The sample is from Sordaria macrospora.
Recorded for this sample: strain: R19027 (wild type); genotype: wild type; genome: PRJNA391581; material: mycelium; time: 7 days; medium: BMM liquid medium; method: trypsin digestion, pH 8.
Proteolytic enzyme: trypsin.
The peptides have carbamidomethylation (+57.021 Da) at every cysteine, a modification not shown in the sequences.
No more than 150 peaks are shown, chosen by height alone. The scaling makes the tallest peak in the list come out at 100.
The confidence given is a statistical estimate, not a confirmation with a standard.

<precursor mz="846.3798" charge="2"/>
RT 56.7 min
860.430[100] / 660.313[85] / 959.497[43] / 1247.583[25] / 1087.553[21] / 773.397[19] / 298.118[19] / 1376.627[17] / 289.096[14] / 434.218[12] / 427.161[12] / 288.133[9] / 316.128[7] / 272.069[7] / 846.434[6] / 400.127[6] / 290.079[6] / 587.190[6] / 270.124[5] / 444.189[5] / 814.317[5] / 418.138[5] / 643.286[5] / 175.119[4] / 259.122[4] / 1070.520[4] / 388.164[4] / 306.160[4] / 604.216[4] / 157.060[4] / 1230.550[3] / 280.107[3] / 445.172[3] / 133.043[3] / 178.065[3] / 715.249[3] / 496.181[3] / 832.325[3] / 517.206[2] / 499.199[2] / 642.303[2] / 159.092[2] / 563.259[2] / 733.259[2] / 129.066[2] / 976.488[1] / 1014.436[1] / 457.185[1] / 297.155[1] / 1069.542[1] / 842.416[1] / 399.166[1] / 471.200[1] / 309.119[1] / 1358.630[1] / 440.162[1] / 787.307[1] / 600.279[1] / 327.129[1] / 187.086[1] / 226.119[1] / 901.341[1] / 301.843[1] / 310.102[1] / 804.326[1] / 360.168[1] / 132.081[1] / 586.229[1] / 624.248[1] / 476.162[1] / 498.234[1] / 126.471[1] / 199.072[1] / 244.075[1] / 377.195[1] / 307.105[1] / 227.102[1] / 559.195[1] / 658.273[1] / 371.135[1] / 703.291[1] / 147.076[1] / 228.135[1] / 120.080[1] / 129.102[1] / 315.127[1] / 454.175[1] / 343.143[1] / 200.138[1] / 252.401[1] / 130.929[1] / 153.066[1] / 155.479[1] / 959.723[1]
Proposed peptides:
* EWECQVSLPEGAMR - 0.99
Theoretical neutral mass: 1690.7443 Da
Error: +0.4 ppm
Explained intensity: 88%
Bonds covered: 12 of 13
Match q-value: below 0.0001
Protein match: Uncharacterized protein (SMACR_07145, A0A8S8ZIV7)
Protein positions: 519-532
Organism: Sordaria macrospora
Measured neutral mass: 1690.745 Da
Stretches of unproven order: E1-W2
Matched peaks: 129.066 is int GA; 133.043 is Imm-C(cam); 159.092 is Imm-W; 175.119 is y1; 200.138 is int QV-CO; 227.102 is int PE; 228.135 is int QV; 272.069 is int EC-H2O; 288.133 is a2; 289.096 is int CQ; 290.079 is int EC; 298.118 is b2-H2O; 306.160 is y2; 316.128 is b2; 360.168 is y3-NH3; 377.195 is y3; 388.164 is int CQV; 400.127 is int ECQ-H2O; 418.138 is int ECQ; 427.161 is b3-H2O; 434.218 is y4; 445.172 is b3; 476.162 is int WEC; 517.206 is int ECQV; 563.259 is y5; 587.190 is b4-H2O; 604.216 is int WECQ; 642.303 is y6-H2O; 643.286 is y6-NH3; 660.313 is y6; 715.249 is b5-H2O; 733.259 is b5; 773.397 is y7; 814.317 is b6-H2O; 832.325 is b6; 842.416 is y8-H2O; 860.430 is y8; 901.341 is b7-H2O; 959.497 is y9; 1014.436 is b8-H2O; 1069.542 is y10-H2O; 1070.520 is y10-NH3; 1087.553 is y10; 1230.550 is y11-NH3; 1247.583 is y11; 1358.630 is y12-H2O; 1376.627 is y12